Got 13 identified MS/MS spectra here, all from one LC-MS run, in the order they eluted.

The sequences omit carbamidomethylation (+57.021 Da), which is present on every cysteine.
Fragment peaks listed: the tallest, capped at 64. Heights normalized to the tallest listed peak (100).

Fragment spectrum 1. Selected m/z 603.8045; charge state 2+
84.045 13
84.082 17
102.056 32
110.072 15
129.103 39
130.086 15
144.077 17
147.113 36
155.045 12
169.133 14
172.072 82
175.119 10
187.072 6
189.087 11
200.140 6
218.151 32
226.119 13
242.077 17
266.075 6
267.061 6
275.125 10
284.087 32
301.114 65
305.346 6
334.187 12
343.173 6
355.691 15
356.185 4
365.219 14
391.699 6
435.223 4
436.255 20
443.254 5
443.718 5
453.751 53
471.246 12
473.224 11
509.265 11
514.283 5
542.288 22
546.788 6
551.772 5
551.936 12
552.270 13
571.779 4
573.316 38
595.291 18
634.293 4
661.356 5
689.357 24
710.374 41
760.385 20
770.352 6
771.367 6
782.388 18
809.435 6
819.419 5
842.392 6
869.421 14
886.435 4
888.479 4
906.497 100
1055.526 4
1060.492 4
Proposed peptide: NGEPVHHAFAK
Assignment confidence: 0.99
Other candidates: none
Peak labels: 84.045 [E-18 immonium]; 84.082 [K-17 immonium]; 102.056 [E immonium]; 110.072 [H immonium]; 129.103 [y1-18]; 130.086 [y1-17]; 144.077 [a2]; 147.113 [y1]; 155.045 [b2-17]; 172.072 [b2]; 187.072 [internal GE]; 200.140 [y2-18]; 218.151 [y2]; 275.125 [internal HH]; 284.087 [b3-17]; 301.114 [b3]; 334.187 [internal PVH]; 355.691 [y6^2]; 365.219 [y3]; 436.255 [y4]; 453.751 [y8^2]; 471.246 [internal PVHH]; 509.265 [y9-18^2]; 542.288 [internal PVHHA]; 546.788 [y10^2]; 573.316 [y5]; 595.291 [precursor-17^2]; 634.293 [b6]; 689.357 [internal PVHHAF]; 710.374 [y6]; 809.435 [y7]; 842.392 [b8]; 906.497 [y8]; 1060.492 [b10]

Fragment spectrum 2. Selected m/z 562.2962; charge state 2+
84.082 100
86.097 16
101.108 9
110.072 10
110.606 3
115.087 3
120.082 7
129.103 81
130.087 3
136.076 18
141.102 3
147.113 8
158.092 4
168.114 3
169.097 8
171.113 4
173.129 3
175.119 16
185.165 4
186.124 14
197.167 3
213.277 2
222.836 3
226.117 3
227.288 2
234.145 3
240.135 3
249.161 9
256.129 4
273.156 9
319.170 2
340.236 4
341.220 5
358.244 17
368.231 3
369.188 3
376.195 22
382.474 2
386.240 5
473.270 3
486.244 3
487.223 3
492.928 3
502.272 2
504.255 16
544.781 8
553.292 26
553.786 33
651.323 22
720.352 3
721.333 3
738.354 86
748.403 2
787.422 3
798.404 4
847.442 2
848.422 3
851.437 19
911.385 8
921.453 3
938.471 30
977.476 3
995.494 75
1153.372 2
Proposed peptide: KGSISFQGSGR
Assignment confidence: 0.99
Other candidates: none
Peak labels: 84.082 [K-17 immonium]; 86.097 [L/I immonium]; 101.108 [a1]; 120.082 [F immonium]; 158.092 [y1-17]; 168.114 [b2-18]; 169.097 [b2-17]; 175.119 [y1]; 186.124 [b2]; 256.129 [b3-17]; 273.156 [b3]; 319.170 [y3]; 358.244 [a4]; 368.231 [b4-18]; 376.195 [y4]; 386.240 [b4]; 473.270 [b5]; 486.244 [y5-18]; 487.223 [y5-17]; 504.255 [y5]; 553.292 [precursor-18^2]; 553.786 [precursor-17^2]; 651.323 [y6]; 720.352 [y7-18]; 721.333 [y7-17]; 738.354 [y7]; 748.403 [b7]; 851.437 [y8]; 921.453 [y9-17]; 938.471 [y9]; 977.476 [y10-18]; 995.494 [y10]

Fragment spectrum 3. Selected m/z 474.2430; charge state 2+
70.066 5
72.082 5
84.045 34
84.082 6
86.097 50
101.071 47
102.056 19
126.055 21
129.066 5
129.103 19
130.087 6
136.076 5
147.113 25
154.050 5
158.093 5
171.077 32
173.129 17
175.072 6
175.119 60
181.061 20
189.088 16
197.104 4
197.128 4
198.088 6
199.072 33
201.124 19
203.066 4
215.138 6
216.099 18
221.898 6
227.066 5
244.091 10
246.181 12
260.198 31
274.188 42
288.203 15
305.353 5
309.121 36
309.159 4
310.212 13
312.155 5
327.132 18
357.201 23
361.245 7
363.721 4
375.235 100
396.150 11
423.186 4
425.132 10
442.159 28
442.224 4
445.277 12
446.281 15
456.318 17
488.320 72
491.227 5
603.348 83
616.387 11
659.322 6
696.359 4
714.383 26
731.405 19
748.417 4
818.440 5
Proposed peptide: ESQDLTVR
Assignment confidence: 0.99
Other candidates: none
Peak labels: 72.082 [V immonium]; 84.045 [E-18 immonium]; 86.097 [L/I immonium]; 101.071 [Q immonium]; 102.056 [a1]; 158.093 [y1-17]; 173.129 [internal TV-28]; 175.119 [y1]; 189.088 [a2]; 197.128 [internal LT-18]; 198.088 [internal SQ-18]; 199.072 [b2-18]; 201.124 [internal TV]; 215.138 [internal LT]; 216.099 [internal SQ]; 244.091 [internal QD]; 274.188 [y2]; 327.132 [b3-18]; 357.201 [y6-18^2]; 375.235 [y3]; 442.159 [b4-18]; 488.320 [y4]; 603.348 [y5]; 714.383 [y6-17]; 731.405 [y6]; 818.440 [y7]

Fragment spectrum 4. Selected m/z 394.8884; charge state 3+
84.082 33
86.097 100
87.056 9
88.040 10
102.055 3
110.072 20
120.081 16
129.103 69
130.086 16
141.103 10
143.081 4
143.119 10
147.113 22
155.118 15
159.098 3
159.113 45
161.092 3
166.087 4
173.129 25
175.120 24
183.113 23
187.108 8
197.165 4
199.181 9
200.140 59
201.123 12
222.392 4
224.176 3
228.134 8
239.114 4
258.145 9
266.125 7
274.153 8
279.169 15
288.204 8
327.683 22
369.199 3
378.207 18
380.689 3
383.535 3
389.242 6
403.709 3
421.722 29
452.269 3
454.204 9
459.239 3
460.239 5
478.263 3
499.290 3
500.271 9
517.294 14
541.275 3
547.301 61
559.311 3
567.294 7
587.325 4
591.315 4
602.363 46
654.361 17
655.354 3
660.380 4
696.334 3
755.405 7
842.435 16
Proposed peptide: NLISTHQLEK
Assignment confidence: 0.99
Other candidates: none
Peak labels: 84.082 [K-17 immonium]; 86.097 [L/I immonium]; 87.056 [a1]; 102.055 [E immonium]; 110.072 [H immonium]; 129.103 [y1-18]; 130.086 [y1-17]; 147.113 [y1]; 173.129 [internal IS-28]; 183.113 [internal IS-18]; 200.140 [a2]; 201.123 [internal IS]; 228.134 [b2]; 239.114 [internal TH]; 258.145 [y2-18]; 266.125 [internal HQ]; 327.683 [y5^2]; 369.199 [y6-18^2]; 378.207 [y6^2]; 389.242 [y3]; 421.722 [y7^2]; 454.204 [internal STHQ]; 478.263 [y8^2]; 499.290 [y4-18]; 500.271 [y4-17]; 517.294 [y4]; 654.361 [y5]; 755.405 [y6]; 842.435 [y7]

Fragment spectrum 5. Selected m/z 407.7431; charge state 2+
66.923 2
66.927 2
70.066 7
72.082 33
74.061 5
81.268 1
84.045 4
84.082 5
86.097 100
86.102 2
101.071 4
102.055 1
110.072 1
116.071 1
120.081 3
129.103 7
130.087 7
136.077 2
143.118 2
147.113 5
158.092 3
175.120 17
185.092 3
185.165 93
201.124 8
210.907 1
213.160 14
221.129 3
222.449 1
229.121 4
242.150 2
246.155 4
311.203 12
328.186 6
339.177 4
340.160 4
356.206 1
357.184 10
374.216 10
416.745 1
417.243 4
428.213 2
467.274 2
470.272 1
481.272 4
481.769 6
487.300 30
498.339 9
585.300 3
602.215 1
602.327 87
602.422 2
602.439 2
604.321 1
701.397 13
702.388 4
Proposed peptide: LVDIQAR
Assignment confidence: 0.99
Other candidates: none
Peak labels: 72.082 [V immonium]; 84.045 [Q-17 immonium]; 86.097 [L/I immonium]; 101.071 [Q immonium]; 158.092 [y1-17]; 175.120 [y1]; 185.165 [a2]; 201.124 [internal DI-28]; 213.160 [b2]; 229.121 [internal DI]; 242.150 [internal IQ]; 246.155 [y2]; 328.186 [b3]; 356.206 [y3-18]; 374.216 [y3]; 428.213 [internal DIQA]; 470.272 [y4-17]; 487.300 [y4]; 585.300 [y5-17]; 602.327 [y5]; 701.397 [y6]

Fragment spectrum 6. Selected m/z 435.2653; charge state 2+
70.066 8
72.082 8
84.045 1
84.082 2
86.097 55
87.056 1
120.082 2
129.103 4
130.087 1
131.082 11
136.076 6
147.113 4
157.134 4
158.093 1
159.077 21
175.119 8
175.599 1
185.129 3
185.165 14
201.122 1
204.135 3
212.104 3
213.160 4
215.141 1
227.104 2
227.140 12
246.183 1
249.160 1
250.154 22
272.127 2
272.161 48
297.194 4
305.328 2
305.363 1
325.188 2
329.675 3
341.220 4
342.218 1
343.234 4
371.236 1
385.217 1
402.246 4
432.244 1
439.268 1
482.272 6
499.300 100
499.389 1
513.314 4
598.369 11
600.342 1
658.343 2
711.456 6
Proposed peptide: SALVPGGLR
Assignment confidence: 0.99
Other candidates: none
Peak labels: 70.066 [P immonium]; 72.082 [V immonium]; 86.097 [L/I immonium]; 131.082 [a2]; 157.134 [internal AL-28]; 158.093 [y1-17]; 159.077 [b2]; 175.119 [y1]; 185.129 [internal AL]; 185.165 [internal LV-28]; 212.104 [internal PGG]; 213.160 [internal LV]; 250.154 [y5^2]; 272.161 [b3]; 325.188 [internal PGGL]; 385.217 [y4-17]; 402.246 [y4]; 482.272 [y5-17]; 499.300 [y5]; 598.369 [y6]; 711.456 [y7]

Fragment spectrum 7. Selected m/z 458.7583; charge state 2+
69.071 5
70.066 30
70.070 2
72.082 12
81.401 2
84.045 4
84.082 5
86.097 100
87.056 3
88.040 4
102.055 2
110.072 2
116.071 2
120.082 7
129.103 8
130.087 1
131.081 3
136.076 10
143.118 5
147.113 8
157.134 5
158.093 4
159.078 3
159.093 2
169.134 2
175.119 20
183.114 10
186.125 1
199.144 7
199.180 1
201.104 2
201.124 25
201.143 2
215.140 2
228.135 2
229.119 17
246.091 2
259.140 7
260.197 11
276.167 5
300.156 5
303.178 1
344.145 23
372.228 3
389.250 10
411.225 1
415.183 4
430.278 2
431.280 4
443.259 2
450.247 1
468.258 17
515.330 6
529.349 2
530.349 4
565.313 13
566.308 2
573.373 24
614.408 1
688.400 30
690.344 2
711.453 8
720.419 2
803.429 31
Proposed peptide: IDDIALTR
Assignment confidence: 0.99
Other candidates: none
Peak labels: 86.097 [L/I immonium]; 88.040 [D immonium]; 158.093 [y1-17]; 175.119 [y1]; 201.124 [a2]; 215.140 [internal LT]; 229.119 [b2]; 259.140 [y2-17]; 276.167 [y2]; 300.156 [internal DIA]; 344.145 [b3]; 372.228 [y3-17]; 389.250 [y3]; 415.183 [internal DDIA]; 443.259 [y4-17]; 450.247 [precursor-17^2]; 573.373 [y5]; 688.400 [y6]; 803.429 [y7]

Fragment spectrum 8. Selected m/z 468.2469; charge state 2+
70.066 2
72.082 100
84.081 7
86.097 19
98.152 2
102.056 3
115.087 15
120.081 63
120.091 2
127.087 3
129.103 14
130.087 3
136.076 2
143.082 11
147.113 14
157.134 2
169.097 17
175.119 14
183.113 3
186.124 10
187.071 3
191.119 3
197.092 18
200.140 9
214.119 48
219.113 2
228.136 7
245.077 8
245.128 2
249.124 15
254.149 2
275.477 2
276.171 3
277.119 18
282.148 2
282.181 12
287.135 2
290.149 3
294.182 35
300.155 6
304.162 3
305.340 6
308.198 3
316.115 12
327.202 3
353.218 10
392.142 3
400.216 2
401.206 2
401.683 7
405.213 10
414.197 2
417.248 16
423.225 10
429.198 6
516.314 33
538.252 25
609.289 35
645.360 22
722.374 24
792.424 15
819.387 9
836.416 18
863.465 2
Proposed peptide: VNLADEFK
Assignment confidence: 0.99
Other candidates: none
Peak labels: 72.082 [V immonium]; 84.081 [K-17 immonium]; 86.097 [L/I immonium]; 102.056 [E immonium]; 120.081 [F immonium]; 129.103 [y1-18]; 130.087 [y1-17]; 147.113 [y1]; 186.124 [a2]; 187.071 [internal AD]; 197.092 [b2-17]; 200.140 [internal NL-28]; 214.119 [b2]; 228.136 [internal NL]; 245.077 [internal DE]; 249.124 [internal EF-28]; 276.171 [y2-18]; 277.119 [internal EF]; 294.182 [y2]; 300.155 [internal LAD]; 316.115 [internal ADE]; 327.202 [b3]; 405.213 [y3-18]; 414.197 [internal NLAD]; 423.225 [y3]; 429.198 [internal LADE]; 538.252 [y4]; 609.289 [y5]; 722.374 [y6]; 819.387 [y7-17]; 836.416 [y7]

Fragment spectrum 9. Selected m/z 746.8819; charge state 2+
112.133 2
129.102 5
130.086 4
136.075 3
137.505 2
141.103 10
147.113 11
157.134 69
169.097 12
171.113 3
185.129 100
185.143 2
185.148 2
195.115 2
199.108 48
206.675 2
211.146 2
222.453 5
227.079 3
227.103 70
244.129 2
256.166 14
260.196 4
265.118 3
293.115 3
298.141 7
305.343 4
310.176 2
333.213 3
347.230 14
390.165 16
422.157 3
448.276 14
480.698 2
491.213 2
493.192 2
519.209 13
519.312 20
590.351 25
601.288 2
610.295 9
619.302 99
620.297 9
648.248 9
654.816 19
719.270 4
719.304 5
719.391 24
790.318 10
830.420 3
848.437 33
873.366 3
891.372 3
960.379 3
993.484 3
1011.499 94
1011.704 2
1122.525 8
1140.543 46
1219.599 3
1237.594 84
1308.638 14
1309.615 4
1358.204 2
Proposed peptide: ALAPEYEEAATSLK
Assignment confidence: 0.99
Other candidates: none
Peak labels: 129.102 [y1-18]; 130.086 [y1-17]; 136.075 [Y immonium]; 141.103 [internal AP-28]; 147.113 [y1]; 157.134 [a2]; 169.097 [internal AP]; 185.129 [b2]; 199.108 [internal PE-28]; 227.103 [internal PE]; 244.129 [internal AAT]; 256.166 [b3]; 260.196 [y2]; 265.118 [internal EY-28]; 293.115 [internal EY]; 298.141 [internal APE]; 347.230 [y3]; 390.165 [internal PEY]; 422.157 [internal EYE]; 448.276 [y4]; 493.192 [internal YEEA]; 519.209 [internal PEYE]; 519.312 [y5]; 590.351 [y6]; 610.295 [y11-18^2]; 619.302 [y11^2]; 648.248 [internal PEYEE]; 654.816 [y12^2]; 719.391 [y7]; 830.420 [y8-18]; 848.437 [y8]; 993.484 [y9-18]; 1011.499 [y9]; 1122.525 [y10-18]; 1140.543 [y10]; 1219.599 [y11-18]; 1237.594 [y11]; 1308.638 [y12]

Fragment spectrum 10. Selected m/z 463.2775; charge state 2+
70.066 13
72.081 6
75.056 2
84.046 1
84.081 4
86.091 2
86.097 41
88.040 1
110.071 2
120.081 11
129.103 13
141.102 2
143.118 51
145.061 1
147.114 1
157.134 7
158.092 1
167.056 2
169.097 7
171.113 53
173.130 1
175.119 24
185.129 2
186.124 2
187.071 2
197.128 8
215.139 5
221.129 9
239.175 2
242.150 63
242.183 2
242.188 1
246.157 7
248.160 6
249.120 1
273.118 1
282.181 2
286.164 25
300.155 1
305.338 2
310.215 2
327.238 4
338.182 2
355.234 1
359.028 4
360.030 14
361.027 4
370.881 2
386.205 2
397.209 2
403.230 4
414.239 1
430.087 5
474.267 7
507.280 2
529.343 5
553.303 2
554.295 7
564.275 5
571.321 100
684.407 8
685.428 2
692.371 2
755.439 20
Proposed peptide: GIALPALDR
Assignment confidence: 0.99
Other candidates: none
Peak labels: 70.066 [P immonium]; 86.097 [L/I immonium]; 88.040 [D immonium]; 141.102 [internal PA-28]; 143.118 [a2]; 157.134 [internal IA-28]; 158.092 [y1-17]; 169.097 [internal PA]; 171.113 [b2]; 175.119 [y1]; 185.129 [internal IA]; 242.150 [b3]; 273.118 [y2-17]; 282.181 [internal ALP]; 286.164 [y5^2]; 300.155 [internal ALD]; 327.238 [a4]; 355.234 [b4]; 386.205 [y3-17]; 397.209 [internal PALD]; 403.230 [y3]; 474.267 [y4]; 554.295 [y5-17]; 571.321 [y5]; 684.407 [y6]; 755.439 [y7]

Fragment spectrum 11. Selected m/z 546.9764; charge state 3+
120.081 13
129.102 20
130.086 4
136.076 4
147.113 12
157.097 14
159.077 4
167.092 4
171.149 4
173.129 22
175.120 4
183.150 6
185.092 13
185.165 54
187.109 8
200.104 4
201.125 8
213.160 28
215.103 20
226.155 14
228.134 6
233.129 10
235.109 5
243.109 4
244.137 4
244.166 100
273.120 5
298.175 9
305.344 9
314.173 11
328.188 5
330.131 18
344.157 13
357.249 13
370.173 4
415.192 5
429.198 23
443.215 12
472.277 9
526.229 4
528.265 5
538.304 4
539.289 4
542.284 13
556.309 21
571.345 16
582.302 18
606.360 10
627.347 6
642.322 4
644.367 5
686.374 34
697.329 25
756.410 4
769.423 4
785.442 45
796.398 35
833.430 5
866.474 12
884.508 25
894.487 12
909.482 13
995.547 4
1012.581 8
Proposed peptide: IVATGNAQVVDVDIPK
Assignment confidence: 0.99
Other candidates: none
Peak labels: 129.102 [y1-18]; 130.086 [y1-17]; 147.113 [y1]; 159.077 [internal TG]; 185.165 [a2]; 187.109 [internal VD-28]; 200.104 [internal AQ]; 213.160 [b2]; 215.103 [internal VD]; 226.155 [y2-18]; 228.134 [internal QV]; 243.109 [internal GNA]; 244.166 [y2]; 273.120 [internal TGN]; 314.173 [internal VVD]; 328.188 [internal VDI]; 330.131 [internal DVD]; 344.157 [internal ATGN]; 357.249 [y3]; 429.198 [internal VDVD]; 443.215 [internal DVDI]; 472.277 [y4]; 538.304 [b6-18]; 556.309 [b6]; 571.345 [y5]; 627.347 [b7]; 686.374 [y6]; 785.442 [y7]; 884.508 [y8]; 995.547 [y9-17]

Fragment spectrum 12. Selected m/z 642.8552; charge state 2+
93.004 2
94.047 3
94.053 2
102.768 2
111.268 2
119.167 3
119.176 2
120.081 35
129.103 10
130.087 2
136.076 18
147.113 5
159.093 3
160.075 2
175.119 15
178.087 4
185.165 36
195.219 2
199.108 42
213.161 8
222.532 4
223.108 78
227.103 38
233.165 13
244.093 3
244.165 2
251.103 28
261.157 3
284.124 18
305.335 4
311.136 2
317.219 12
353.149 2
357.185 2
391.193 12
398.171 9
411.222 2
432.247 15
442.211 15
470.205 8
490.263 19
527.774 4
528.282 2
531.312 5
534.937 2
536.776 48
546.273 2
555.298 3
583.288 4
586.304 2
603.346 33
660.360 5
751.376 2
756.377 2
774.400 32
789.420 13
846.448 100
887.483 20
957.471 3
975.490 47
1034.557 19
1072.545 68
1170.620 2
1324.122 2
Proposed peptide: LVPEGWLVSER
Assignment confidence: 0.99
Other candidates: none
Peak labels: 159.093 [W immonium]; 175.119 [y1]; 185.165 [a2]; 199.108 [internal PE-28]; 213.161 [b2]; 227.103 [internal PE]; 284.124 [internal PEG]; 391.193 [y3]; 470.205 [internal PEGW]; 490.263 [y4]; 527.774 [y9-18^2]; 536.776 [y9^2]; 583.288 [internal PEGWL]; 586.304 [y10^2]; 603.346 [y5]; 789.420 [y6]; 846.448 [y7]; 957.471 [y8-18]; 975.490 [y8]; 1072.545 [y9]

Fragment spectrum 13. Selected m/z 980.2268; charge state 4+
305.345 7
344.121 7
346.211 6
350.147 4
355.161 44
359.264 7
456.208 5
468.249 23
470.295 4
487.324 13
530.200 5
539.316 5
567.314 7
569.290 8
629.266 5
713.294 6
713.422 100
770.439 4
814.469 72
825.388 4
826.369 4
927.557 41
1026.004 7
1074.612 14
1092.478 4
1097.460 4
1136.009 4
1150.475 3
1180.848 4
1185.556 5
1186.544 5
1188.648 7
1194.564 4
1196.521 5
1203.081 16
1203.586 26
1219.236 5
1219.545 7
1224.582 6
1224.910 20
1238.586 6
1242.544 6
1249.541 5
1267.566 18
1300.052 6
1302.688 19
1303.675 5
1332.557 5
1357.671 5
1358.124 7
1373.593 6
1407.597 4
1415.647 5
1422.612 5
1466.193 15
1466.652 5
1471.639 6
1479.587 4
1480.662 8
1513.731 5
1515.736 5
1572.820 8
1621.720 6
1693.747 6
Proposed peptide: FVVDNNWITDHTAPQEPDHEGNVNNFLTPEQIVK
Assignment confidence: 0.90
Other candidates: none
Peak labels: 344.121 [internal DNN]; 346.211 [b3]; 350.147 [internal PDH]; 355.161 [internal PQE]; 359.264 [y3]; 456.208 [internal TPEQ]; 470.295 [y4-17]; 487.324 [y4]; 530.200 [internal DNNW]; 567.314 [internal PEQIV]; 713.422 [y6]; 814.469 [y7]; 927.557 [y8]; 1026.004 [y18^2]; 1074.612 [y9]; 1186.544 [b10-18]; 1188.648 [y10]; 1194.564 [y21-17^2]; 1203.081 [y21^2]; 1203.586 [y21^2 13C]; 1224.582 [y32^3]; 1224.910 [b32^3]; 1238.586 [y22^2]; 1300.052 [b23-17^2]; 1302.688 [y11]; 1357.671 [y24^2]; 1422.612 [b25^2]; 1513.731 [b13]; 1572.820 [y14]

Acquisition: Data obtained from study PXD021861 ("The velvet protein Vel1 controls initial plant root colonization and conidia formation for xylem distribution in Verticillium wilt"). The sample was taken from Verticillium dahliae JR2. Proteins were proteolysed with trypsin. Measured on Q Exactive HF (HCD).